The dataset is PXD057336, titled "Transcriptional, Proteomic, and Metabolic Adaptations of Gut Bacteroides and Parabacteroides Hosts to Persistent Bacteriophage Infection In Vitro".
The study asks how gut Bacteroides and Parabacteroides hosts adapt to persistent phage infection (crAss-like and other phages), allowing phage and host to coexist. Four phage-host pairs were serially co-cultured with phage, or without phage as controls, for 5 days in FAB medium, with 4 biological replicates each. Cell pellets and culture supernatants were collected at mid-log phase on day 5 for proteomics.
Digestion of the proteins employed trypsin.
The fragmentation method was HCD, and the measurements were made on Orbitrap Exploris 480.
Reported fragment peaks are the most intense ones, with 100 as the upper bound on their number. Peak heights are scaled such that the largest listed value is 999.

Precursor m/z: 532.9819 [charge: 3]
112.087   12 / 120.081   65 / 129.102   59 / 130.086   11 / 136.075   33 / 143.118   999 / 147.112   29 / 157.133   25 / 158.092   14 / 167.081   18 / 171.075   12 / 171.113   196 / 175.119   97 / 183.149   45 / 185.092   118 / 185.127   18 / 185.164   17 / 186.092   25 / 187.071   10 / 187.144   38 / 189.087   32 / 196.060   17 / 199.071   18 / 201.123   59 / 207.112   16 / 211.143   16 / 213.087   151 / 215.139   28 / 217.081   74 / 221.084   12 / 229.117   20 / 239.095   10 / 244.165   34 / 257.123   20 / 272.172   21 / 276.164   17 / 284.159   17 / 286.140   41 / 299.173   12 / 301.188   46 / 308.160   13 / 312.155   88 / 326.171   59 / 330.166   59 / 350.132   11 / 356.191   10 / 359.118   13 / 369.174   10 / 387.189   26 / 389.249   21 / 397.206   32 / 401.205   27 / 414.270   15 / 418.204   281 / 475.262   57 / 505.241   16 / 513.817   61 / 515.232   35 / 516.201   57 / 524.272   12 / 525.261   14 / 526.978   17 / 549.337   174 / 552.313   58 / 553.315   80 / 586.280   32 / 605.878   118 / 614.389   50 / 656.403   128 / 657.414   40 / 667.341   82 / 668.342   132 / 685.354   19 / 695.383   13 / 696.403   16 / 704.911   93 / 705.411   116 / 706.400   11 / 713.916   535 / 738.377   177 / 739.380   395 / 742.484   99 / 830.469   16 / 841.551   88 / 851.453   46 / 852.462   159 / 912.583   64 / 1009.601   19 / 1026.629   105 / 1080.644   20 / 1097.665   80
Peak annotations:
- y1 +K, 147.112
- y2 +P, 244.165
- y3 +G, 301.188
- y4 +L, 414.270
- y6 +VT, 614.389
- y7 +K, 742.484
- y8 +V, 841.551
- y9 +A, 912.583
- y10 +N, 1026.629
- y10²⁺, 513.817
- y11 +A, 1097.665
- y11²⁺, 549.337
- y12²⁺ +L, 605.878
- y13²⁺ +T, 656.403
- y14²⁺ +D, 713.916
- b2 +GI, 171.113
- b3 +D, 286.140
- b4 +T, 387.189
- b7 +LAN, 685.354
- y1-H2O, 129.102
- y1-NH3, 130.086
- y3-NH3, 284.159
- y10-NH3, 1009.601
- y11-NH3, 1080.644
- y14-H2O²⁺, 704.911
- y14-NH3²⁺, 705.411
- b4-H2O, 369.174
- b7-H2O, 667.341
- b8-H2O, 738.377
- a2, 143.118
- parent-H2O³⁺, 526.978
- internal LA-CO, 157.133
- internal LA, 185.127
- internal TL-CO, 187.144
- internal DT-CO, 189.087
- internal DT-H2O, 199.071
- internal VT, 201.123
- internal TL, 215.139
- internal DT, 217.081
- internal ID, 229.117
- internal ANA, 257.123
- internal LAN, 299.173
- internal IDT-H2O, 312.155
- internal IDT, 330.166
- internal ANAV, 356.191
- internal DTLA, 401.205
Suggested sequence: GIDTLANAVKVTLGPK
Probability correct: 99%
PTMs: none
Intensity explained: 63%
Cleavages seen: 13 of 15
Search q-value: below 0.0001
Taxon: Bacteroides intestinalis
Order not fixed by the main ion series: G1-I2, V11-T12